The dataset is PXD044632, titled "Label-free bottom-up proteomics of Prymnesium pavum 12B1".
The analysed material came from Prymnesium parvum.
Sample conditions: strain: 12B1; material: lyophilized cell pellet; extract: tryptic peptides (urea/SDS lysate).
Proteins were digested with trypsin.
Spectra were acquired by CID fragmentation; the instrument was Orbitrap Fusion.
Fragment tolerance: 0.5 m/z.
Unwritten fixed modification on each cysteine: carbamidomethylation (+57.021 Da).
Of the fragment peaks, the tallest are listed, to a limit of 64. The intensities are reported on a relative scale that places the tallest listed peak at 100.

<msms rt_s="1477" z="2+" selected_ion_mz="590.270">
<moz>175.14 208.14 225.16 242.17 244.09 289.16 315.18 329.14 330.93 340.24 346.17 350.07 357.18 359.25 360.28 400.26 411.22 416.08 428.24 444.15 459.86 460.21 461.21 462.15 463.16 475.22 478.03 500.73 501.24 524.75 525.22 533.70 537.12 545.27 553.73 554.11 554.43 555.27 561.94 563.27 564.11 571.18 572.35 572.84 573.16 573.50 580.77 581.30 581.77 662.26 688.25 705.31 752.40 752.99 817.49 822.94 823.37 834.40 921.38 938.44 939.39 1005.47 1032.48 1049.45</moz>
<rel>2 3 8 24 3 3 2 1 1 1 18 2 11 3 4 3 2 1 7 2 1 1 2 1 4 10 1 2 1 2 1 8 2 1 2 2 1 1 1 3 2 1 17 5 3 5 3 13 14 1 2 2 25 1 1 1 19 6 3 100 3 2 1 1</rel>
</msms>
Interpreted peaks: {"175.14": "y1", "225.16": "b2-NH3", "242.17": "b2", "289.16": "y2", "346.17": "y3", "357.18": "b3", "400.26": "a4", "428.24": "b4", "475.22": "y4", "524.75": "y9-H2O(2+)", "533.70": "y9(2+)", "563.27": "a5", "572.35": "y5-NH3", "581.30": "prec-H2O(2+)", "688.25": "b6-NH3", "752.40": "y6", "823.37": "y7", "834.40": "b7", "921.38": "y8-NH3", "938.44": "y8", "939.39": "y8 iso1", "1005.47": "b9"}
Best hit: LQDAYNEGNR, almost certain
Chemical formula: C48H74N16O19; Protein match: SSD domain-containing protein (AB1Y20_022003, A0AB34JIC5); Location: 403-412; Protein's organism: Prymnesium parvum; Observed mass: 1178.525 Da; Order not fixed by the main ion series: Y5-N6